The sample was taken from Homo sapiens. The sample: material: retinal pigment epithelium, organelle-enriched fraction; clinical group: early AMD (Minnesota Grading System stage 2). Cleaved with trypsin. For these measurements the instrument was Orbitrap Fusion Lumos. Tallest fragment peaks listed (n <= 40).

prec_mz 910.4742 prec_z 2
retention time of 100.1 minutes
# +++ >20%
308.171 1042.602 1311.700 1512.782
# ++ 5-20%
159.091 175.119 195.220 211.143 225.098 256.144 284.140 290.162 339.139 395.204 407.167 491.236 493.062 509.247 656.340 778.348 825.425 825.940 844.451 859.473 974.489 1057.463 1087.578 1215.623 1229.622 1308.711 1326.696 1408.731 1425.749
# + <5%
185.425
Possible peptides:
  AVHSNPGDPALWSLLSR: 90%
PTMs: none | Molecular formula: C81H126N24O24 | Share of listed intensity explained: 70% | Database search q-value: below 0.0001 | Protein: Superkiller complex protein 3 (SKIC3, Q6PGP7) | Organism: Homo sapiens | Neutral mass: 1818.934 Da | Order not shown by the fragments: A1-V2, P6-D8, P9-S16
Peak annotations:
immonium W	159.091
y1	175.119
int. HS	225.098
b3-H2O	290.162
b3	308.171
int. HSN	339.139
b4	395.204
b5-H2O	491.236
b5	509.247
b8	778.348
y15++	825.425
y9	1042.602
y12	1311.700
y13-NH3	1408.731
y13	1425.749
y14	1512.782